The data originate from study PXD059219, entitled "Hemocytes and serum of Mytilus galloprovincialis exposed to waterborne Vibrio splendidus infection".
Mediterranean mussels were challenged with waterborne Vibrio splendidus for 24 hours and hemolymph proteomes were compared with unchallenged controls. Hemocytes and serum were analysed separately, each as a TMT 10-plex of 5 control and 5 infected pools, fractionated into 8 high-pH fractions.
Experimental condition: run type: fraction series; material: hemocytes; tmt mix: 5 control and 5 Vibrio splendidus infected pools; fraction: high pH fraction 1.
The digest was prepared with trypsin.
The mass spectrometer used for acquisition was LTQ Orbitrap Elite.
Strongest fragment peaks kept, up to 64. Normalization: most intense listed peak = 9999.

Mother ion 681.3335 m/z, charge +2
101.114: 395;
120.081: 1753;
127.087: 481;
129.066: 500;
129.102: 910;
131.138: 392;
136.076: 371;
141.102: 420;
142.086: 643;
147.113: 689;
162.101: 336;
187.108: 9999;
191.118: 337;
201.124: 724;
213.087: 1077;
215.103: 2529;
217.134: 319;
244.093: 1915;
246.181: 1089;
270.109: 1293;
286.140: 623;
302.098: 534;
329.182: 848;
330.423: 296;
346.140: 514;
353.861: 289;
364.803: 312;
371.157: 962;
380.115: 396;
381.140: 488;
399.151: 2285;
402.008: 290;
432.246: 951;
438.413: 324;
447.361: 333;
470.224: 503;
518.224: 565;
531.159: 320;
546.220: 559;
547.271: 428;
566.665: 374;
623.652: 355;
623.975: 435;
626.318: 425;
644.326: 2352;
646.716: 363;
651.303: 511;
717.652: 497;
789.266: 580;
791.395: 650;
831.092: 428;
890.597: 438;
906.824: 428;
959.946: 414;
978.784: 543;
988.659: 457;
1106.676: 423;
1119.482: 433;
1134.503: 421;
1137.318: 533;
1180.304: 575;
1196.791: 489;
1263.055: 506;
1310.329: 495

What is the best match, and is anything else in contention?
- DVAGDIFPDGEVK (0.99)

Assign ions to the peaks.
120.081 imm F; 129.066 internal AG; 129.102 y(1)-H2O; 147.113 y(1); 187.108 a(2); 213.087 internal PD; 215.103 b(2); 244.093 internal AGD; 246.181 y(2); 270.109 internal PDG; 286.140 b(3); 302.098 internal DGE; 399.151 internal PDGE; 432.246 y(4); 547.271 y(5); 626.318 y(6)-H2O; 644.326 y(6); 791.395 y(7)

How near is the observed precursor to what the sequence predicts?
+1.0 ppm, based on a calculated m/z of 681.3328.

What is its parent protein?
Glucose-6-phosphate 1-dehydrogenase (MGAL_10B052569, A0A8B6F4F8), residues 407 to 419.